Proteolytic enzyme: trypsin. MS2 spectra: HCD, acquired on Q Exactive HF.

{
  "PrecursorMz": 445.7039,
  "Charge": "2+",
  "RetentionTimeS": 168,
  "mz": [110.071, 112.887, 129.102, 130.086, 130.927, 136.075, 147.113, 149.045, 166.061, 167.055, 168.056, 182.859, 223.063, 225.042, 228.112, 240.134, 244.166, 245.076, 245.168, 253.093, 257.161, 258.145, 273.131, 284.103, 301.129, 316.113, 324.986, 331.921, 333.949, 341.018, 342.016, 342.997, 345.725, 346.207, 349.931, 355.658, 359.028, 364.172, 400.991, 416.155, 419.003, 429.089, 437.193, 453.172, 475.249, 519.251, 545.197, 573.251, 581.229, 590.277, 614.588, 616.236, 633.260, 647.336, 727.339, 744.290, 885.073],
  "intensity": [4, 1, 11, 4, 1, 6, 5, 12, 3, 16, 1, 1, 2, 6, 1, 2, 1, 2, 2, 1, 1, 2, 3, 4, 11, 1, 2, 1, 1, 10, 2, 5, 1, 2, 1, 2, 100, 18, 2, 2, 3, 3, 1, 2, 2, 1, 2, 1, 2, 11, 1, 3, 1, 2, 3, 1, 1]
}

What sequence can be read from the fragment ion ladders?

The precursor's neutral mass is 889.393 Da, given m/z 445.7039 and charge 2+.

Here is the y series, read from the C-terminus and starting from water plus a proton (19.018):
y1 147.113: +128.095 = K
y3 346.207: +199.094 = possibly A + Q
y4 475.249: +129.042 = E
y5 590.277: +115.028 = D
y6 727.339: +137.062 = H
From the last y ion to the whole peptide (MH+): 163.06 = Y

From the N-terminus, the b series, with one proton (1.007) as its origin:
b2 301.129: +300.122 = possibly H + Y, or N + W
b3 416.155: +115.026 = D
b4 545.197: +129.042 = E
b5 616.236: +71.039 = A
b6 744.290: +128.054 = Q
Subtracting water and the last b ion from MH+: 128.10 = K

The sequence assigned to this spectrum is YHDEAQK, and its computed mass is 889.393 Da.

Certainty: very strong
Ions assigned: 364.17 [y6^2], 129.10 [y1-H2O], 301.13 [b2], 590.28 [y5], 136.08 [imm(Y)], 147.11 [y1], 110.07 [imm(H)], 130.09 [y1-NH3], 616.24 [b5], 273.13 [a2], 727.34 [y6], 545.20 [b4], 416.16 [b3], 346.21 [y3], 475.25 [y4], 258.15 [y2-NH3], 355.66 [y6-NH3^2], 453.17 [int(HDEA)], 316.11 [int(DEA)], 437.19 [precursor-NH3^2], 744.29 [b6], 257.16 [y2-H2O], 573.25 [y5-NH3]